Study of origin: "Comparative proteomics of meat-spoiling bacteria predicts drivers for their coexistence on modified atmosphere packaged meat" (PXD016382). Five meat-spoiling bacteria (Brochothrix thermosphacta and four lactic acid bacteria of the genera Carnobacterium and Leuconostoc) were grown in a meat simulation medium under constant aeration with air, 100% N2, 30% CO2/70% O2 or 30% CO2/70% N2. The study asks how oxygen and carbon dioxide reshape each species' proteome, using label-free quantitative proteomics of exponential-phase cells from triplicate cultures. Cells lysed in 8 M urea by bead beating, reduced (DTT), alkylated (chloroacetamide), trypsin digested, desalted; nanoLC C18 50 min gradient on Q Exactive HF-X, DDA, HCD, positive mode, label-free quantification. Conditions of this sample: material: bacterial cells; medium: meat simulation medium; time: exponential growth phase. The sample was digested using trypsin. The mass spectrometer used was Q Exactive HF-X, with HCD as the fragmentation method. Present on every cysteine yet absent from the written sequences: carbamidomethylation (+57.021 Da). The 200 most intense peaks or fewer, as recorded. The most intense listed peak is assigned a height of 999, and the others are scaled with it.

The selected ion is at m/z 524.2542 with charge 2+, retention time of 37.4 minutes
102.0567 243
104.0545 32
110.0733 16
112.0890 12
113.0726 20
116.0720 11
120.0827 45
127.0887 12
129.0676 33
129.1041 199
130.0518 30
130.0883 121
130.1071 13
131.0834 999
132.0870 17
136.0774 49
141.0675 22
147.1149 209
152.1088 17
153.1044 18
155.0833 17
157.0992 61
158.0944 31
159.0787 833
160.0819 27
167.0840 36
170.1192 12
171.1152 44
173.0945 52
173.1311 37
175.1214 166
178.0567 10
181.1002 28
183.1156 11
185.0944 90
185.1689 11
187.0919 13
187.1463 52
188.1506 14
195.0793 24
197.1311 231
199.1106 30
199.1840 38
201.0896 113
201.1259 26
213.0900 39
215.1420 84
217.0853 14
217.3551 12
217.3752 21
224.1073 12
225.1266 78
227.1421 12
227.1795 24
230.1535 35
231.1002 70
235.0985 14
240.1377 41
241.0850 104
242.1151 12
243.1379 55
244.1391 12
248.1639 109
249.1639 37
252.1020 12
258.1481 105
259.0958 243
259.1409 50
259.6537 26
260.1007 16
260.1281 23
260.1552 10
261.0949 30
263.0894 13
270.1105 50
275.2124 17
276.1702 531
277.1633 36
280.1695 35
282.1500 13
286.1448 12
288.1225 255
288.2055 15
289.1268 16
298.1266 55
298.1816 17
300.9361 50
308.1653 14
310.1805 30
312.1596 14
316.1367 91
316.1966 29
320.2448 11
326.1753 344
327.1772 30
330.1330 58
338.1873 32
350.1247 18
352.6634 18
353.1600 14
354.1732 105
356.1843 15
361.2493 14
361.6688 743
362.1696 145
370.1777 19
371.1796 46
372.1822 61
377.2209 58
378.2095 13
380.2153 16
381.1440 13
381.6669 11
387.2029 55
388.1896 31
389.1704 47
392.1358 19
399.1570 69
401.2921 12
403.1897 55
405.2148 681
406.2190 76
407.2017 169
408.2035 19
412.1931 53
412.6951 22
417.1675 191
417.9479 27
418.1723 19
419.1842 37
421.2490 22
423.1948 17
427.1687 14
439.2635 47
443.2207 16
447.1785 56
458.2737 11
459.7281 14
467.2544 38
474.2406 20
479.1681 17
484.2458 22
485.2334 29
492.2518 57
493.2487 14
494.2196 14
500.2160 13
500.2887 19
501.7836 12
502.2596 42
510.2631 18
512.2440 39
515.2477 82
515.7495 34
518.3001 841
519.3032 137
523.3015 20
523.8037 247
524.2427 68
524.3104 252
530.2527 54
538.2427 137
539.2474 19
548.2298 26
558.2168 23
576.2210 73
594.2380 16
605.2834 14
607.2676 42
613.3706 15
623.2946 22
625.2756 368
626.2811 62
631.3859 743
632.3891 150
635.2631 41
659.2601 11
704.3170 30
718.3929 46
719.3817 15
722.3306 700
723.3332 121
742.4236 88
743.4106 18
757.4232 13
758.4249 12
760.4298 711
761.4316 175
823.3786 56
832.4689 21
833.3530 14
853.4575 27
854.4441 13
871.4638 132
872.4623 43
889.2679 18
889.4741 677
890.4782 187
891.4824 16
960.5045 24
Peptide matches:
1. [Glu->pyro-Glu]-EITPSMMEK, probability 75%
2. anything else, probability 25%
Annotation:
mz,ion
102.06,imm(E)
104.05,imm(M)
129.10,y(1)-H2O
130.09,y(1)-NH3
130.11,y(1)-H2O isotope
147.11,y(1)
197.13,a(2)
225.13,b(2)
258.15,y(2)-H2O
286.14,int(TPS)
298.13,int(PSM-H2O)
298.18,a(3)
308.17,b(3)-H2O
316.14,int(PSM)
326.18,b(3)
327.18,b(3) isotope
350.12,int(SMM)
352.66,y(6)-H2O^2+
361.67,y(6)^2+
362.17,y(6)^2+ isotope
392.14,int(MME)
403.19,y(7)-H2O^2+
405.21,b(4)-H2O
406.22,b(4)-H2O isotope
407.20,y(3)
408.20,y(3) isotope
412.19,y(7)^2+
412.70,y(7)^2+ isotope
447.18,int(PSMM)
459.73,y(8)-H2O^2+
479.17,int(SMME)
492.25,b(5)-H2O
510.26,b(5)
515.25,p-H2O^2+
515.75,p-H2O^2+ isotope
538.24,y(4)
539.25,y(4) isotope
576.22,int(PSMME)
607.27,y(5)-H2O
623.29,b(6)-H2O
625.28,y(5)
626.28,y(5) isotope
704.32,y(6)-H2O
722.33,y(6)
723.33,y(6) isotope
823.38,y(7)